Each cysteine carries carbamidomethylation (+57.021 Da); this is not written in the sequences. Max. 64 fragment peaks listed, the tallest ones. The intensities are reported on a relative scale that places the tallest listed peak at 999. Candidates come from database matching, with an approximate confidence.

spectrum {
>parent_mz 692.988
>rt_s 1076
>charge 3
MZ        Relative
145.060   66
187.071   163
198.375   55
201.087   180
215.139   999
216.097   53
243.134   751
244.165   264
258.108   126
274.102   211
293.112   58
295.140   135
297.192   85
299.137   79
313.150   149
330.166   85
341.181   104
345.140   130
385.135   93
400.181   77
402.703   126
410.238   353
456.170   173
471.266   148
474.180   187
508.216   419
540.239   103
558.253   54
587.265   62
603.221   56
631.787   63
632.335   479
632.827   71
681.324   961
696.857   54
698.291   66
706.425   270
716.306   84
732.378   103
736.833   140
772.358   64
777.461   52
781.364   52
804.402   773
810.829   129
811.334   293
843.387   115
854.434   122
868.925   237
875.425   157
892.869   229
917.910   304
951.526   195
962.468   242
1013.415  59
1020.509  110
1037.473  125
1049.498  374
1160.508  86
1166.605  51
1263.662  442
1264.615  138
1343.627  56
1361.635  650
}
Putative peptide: IESGEAEPSQSSAPAKPS(+79.97)PK
Match probability: 95%
Other candidates: none
Modified residues: phosphorylation on S18 | Elemental formula: C84H138N23O36P | Share of listed intensity explained: 79% | Protein: Transcriptional regulator (SMACR_06033, A0A8S8ZFV7) | Protein positions: 70-89 | Measured neutral mass: 2075.942 Da | Order not fixed by the main ion series: I1-E2, G4-E5, P8-Q10, S12-A13, P14-K16, P17-S18, P19-K20
Fragment annotation:
- y2, 244.17
- y4, 508.22
- y7, 804.40
- y7(2+), 402.70
- y9, 962.47
- y10, 1049.50
- y13, 1361.64
- y13(2+), 681.32
- y15(2+), 781.36
- y18(2+), 917.91
- b2, 243.13
- b3, 330.17
- b6, 587.27
- b7, 716.31
- y4-98, 410.24
- y7-98, 706.43
- y8-98, 777.46
- y10-98, 951.53
- y12-98, 1166.61
- y13-98, 1263.66
- y13-18, 1343.63
- y13-98(2+), 632.34
- y14-98(2+), 696.86
- y14-18(2+), 736.83
- y15-98(2+), 732.38
- y15-18(2+), 772.36
- y18-98(2+), 868.93
- b7-18, 698.29
- a2, 215.14
- internal-SG, 145.06
- internal-GE, 187.07
- internal-EA, 201.09
- internal-SQ, 216.10
- internal-GEA, 258.11
- internal-ESG, 274.10
- internal-PSQ-18, 295.14
- internal-PAK, 297.19
- internal-PSQ, 313.15
- internal-SGEA, 345.14
- internal-PSQS, 400.18
- internal-PSQSSA, 558.25

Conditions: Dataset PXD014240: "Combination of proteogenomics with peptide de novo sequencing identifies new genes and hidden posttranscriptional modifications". Species: Sordaria macrospora. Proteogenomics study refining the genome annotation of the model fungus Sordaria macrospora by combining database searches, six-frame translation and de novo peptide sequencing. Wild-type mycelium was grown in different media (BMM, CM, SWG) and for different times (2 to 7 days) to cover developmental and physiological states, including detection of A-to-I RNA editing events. Conditions of this sample: strain: R19027 (wild type); genotype: wild type; genome: PRJNA391581; material: mycelium; time: 7 days; medium: BMM liquid medium; method: trypsin digestion, pH 8. Peptides were produced with trypsin as the protease.